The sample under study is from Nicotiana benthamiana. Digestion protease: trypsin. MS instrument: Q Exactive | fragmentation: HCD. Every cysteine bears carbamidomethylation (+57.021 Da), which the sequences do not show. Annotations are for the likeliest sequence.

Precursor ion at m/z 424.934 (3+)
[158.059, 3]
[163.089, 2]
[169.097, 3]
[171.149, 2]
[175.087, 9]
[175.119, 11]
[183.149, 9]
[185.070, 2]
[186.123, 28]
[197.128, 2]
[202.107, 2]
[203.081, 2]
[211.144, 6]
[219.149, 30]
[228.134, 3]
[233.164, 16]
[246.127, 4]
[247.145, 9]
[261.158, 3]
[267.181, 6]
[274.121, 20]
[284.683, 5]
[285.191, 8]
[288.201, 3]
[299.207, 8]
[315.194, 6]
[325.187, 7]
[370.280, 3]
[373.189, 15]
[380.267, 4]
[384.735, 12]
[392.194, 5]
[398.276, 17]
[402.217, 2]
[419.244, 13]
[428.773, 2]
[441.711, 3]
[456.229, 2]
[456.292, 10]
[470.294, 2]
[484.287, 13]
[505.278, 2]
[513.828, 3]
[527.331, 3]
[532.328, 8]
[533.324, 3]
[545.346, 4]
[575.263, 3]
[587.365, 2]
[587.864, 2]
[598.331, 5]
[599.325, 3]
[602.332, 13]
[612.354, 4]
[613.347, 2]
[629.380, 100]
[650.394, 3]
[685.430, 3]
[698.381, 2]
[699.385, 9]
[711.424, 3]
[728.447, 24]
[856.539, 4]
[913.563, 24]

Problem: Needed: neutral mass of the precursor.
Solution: 1271.780 Da, obtained as 3 × (m/z − 1.00728).

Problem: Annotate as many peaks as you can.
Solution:
mz,ion
175.119,y1
288.201,y2
419.244,y3
532.328,y4
629.380,y5
315.194,y5^2
728.447,y6
856.539,y7
428.773,y7^2
913.563,y8
513.828,y9^2
587.365,y10^2
247.145,b2
545.346,b5
402.217,y3-NH3
612.354,y5-NH3
711.424,y6-NH3
527.331,b5-H2O
484.287,b9-H2O^2
219.149,a2
183.149,internal PI-CO
186.123,internal GK
197.128,internal VP
211.144,internal PI
233.164,internal FI-CO
261.158,internal FI
285.191,internal GKV
299.207,internal IGK
398.276,internal IGKV
587.864,y10^2 M+1

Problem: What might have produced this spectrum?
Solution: {"VFIGKVPIMLR": 0.99}

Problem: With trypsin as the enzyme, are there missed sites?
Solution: Yes: after K5 (1 in all).

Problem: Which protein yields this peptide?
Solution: DNA-directed RNA polymerase subunit beta (LOC104232823, A0A1U7WWW0, Nicotiana sylvestris), residues 167 to 177; it is shared, with other genes numbering 6.

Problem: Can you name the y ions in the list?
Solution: y1, y2, y3, y4, y5, y6, y7, y8, y9 and y10.